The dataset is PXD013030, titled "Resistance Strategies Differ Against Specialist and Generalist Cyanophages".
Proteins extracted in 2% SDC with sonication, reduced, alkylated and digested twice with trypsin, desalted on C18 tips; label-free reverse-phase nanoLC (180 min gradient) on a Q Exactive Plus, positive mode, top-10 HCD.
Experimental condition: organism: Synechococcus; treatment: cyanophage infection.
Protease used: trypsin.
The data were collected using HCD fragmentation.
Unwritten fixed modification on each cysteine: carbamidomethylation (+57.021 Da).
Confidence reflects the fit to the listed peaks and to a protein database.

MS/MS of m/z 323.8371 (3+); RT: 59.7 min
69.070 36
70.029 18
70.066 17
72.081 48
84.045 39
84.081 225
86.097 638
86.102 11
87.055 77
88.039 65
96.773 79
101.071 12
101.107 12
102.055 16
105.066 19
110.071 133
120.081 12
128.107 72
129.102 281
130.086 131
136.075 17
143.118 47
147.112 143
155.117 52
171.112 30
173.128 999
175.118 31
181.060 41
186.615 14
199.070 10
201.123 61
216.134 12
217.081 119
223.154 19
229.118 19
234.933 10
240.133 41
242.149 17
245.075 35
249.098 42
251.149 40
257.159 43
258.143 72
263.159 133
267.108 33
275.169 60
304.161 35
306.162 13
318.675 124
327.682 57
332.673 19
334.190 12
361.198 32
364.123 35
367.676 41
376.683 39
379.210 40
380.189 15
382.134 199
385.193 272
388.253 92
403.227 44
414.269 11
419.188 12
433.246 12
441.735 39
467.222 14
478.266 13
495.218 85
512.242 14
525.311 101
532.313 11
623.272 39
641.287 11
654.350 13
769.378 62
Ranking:
1) SIDEHIQK [secure]
Chemical formula: C41H68N12O15 | Precursor error: -3.3 ppm | Observed mass: 968.489 Da
Peak annotations: imm E-H2O (84.045), imm K-NH3 (84.081), imm L/I (86.097), imm D (88.039), imm Q (101.071), imm K (101.107), imm E (102.055), imm H (110.071), y1-H2O (129.102), y1-NH3 (130.086), y1 (147.112), a2 (173.128), b2 (201.123), internal DE-CO (217.081), internal HI-CO (223.154), internal ID (229.118), internal IQ (242.149), internal DE (245.075), internal EH-H2O (249.098), internal HI (251.149), y2-H2O (257.159), y2-NH3 (258.143), y4^2 (263.159), internal EH (267.108), y2 (275.169), y5-H2O^2 (318.675), y5^2 (327.682), internal DEH-H2O (364.123), y6-NH3^2 (376.683), internal EHI (380.189), internal DEH (382.134), y6^2 (385.193), y3 (388.253), y7^2 (441.735), internal IDEH (495.218), y4 (525.311), y5 (654.350), y6 (769.378)